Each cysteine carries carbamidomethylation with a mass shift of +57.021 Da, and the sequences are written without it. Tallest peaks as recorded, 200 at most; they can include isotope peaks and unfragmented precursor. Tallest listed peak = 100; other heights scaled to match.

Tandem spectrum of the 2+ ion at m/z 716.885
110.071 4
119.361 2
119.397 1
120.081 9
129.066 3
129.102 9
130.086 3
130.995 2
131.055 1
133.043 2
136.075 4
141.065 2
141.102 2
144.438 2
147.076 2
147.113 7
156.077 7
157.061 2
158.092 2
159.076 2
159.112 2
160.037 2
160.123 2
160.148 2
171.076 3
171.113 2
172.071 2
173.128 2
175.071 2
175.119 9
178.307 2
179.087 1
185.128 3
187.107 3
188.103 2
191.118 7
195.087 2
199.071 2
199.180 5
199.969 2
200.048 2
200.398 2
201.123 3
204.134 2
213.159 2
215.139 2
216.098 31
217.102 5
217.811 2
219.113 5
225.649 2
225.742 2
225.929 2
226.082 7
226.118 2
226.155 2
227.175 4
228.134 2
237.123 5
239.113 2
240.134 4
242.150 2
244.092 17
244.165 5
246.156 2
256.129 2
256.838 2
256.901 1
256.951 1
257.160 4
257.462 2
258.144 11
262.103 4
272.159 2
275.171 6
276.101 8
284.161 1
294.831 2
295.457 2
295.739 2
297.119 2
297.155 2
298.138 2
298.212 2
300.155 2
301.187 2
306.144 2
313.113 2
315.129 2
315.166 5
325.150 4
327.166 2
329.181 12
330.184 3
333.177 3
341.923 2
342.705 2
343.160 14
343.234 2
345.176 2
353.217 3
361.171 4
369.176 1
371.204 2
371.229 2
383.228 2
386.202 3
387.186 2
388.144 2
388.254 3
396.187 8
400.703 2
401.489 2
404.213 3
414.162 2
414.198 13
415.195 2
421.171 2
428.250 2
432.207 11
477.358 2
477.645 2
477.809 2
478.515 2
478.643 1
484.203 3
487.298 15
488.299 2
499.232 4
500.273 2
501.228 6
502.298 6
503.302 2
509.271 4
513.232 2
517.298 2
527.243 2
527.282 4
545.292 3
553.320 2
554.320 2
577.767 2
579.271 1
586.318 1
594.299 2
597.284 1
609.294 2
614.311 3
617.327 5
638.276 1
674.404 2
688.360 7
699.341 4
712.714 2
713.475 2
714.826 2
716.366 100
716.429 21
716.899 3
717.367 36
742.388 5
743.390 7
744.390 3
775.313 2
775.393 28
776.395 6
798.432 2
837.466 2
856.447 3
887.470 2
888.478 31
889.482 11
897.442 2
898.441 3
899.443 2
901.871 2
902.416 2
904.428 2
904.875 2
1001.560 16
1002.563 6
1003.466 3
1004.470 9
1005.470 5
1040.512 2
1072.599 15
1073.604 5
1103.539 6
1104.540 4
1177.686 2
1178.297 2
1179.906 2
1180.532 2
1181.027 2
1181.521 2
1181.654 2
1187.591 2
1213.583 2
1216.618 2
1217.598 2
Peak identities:
ion	m/z
y1	147.113
y2	275.171
y3	388.254
y4	502.298
y5	617.327
y6	688.360
y7	775.393
y8	888.478
y9	1001.560
y10	1072.599
b2	175.071
b3	262.103
b4	361.171
b5	432.207
b6	545.292
y1-H2O	129.102
y1-NH3	130.086
y2-H2O	257.160
y2-NH3	258.144
y3-NH3	371.229
b2-H2O	157.061
b3-H2O	244.092
b4-H2O	343.160
b5-H2O	414.198
b6-H2O	527.282
b9-H2O	798.432
a2	147.076
a4	333.177
a5	404.213
a6	517.298
int. SA-H2O	141.065
int. SA	159.076
int. SV-CO	159.112
int. VA	171.113
int. IS-CO	173.128
int. AI	185.128
int. SV	187.107
int. II-CO	199.180
int. IS	201.123
int. II	227.175
int. NI	228.134
int. IQ	242.150
int. ISA	272.159
int. AII	298.212
int. SSVA	345.176
int. ISAD	387.186
int. SADN	388.144
y4 M+1	503.302
y7 M+1	776.395
y8 M+1	889.482
y9 M+1	1002.563
y10 M+1	1073.604
ID: SSSVAIISADNIQK (99%)
Molecular formula: C60H105N17O23
Monoisotopic mass: 1431.7569 Da
Explained intensity: 34%
Probable co-eluting peptide: TNIVTCPACGLPK (2+, m/z 715.86): b2 216.098, y2 244.165, b3 329.181, b4 428.250, y7 742.388, y8 902.416, y9 1003.466

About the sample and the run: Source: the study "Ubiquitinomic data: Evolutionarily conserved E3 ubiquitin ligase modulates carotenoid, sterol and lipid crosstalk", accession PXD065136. The sample comes from Phaffia rhodozyma. Recorded for this sample: strain: CBS 6938; material: cells; time: 12 h culture; extract: K-ε-GG ubiquitin remnant peptide enrichment. The enzyme used for digestion was trypsin. Instrument: Q Exactive HF-X; fragmentation: HCD.